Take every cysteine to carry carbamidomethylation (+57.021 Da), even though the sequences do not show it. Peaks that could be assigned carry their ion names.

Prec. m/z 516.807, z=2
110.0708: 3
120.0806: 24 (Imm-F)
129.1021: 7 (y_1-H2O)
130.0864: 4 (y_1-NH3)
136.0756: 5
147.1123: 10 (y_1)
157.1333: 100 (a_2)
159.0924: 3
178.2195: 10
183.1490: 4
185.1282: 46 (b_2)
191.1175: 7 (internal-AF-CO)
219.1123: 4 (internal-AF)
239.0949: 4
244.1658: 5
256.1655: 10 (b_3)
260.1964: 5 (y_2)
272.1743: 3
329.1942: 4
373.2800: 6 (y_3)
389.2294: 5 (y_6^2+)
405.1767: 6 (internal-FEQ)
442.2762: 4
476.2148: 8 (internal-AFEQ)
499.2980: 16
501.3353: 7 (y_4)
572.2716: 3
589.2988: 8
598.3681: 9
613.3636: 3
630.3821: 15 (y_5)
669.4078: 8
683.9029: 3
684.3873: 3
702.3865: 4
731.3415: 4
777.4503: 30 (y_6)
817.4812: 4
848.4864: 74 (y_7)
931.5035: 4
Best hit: ALAFEQLLK
Confidence: 0.98
Modified residues: none | Chemical formula: C49H81N11O13 | Share of listed intensity explained: 77% | Bond coverage: 7 of 8 | Order not shown by the fragments: A1-L2

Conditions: The sample originates from Homo sapiens. Sample details: material: retinal pigment epithelium, organelle-enriched fraction; clinical group: early AMD (Minnesota Grading System stage 2). Protease: trypsin. For these measurements the instrument was Orbitrap Fusion Lumos.